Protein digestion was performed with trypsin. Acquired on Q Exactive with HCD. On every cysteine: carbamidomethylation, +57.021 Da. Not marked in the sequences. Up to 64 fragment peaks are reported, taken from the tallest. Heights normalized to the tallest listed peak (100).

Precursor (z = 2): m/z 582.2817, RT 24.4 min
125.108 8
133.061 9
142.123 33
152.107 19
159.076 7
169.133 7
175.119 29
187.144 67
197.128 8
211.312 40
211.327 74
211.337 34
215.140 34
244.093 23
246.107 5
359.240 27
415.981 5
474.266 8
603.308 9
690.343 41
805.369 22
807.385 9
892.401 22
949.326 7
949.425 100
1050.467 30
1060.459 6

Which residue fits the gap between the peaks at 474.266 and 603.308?
The gap is 129.042, which matches glutamate (E), residue mass 129.043.

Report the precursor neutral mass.
Take the m/z, subtract 1.00728, multiply what remains by 2, and you get 1162.549 Da.

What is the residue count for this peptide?
11 residues long.

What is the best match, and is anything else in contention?
LTGSDSEDALR
Chance of being right: 99%
Close rivals: -

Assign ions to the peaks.
159.08	internal TG
175.12	y1
187.14	a2
197.13	b2-H2O
215.14	b2
246.11	internal TGS
359.24	y3
474.27	y4
603.31	y5
690.34	y6
805.37	y7
892.40	y8
949.43	y9
1050.47	y10

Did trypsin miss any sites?
It has none.

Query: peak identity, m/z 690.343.
The peak at m/z 690.343 is y6: the last 6 residues (SEDALR), charge 1+.

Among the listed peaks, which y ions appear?
y1, y3, y4, y5, y6, y7, y8, y9 and y10.

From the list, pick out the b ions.
b2.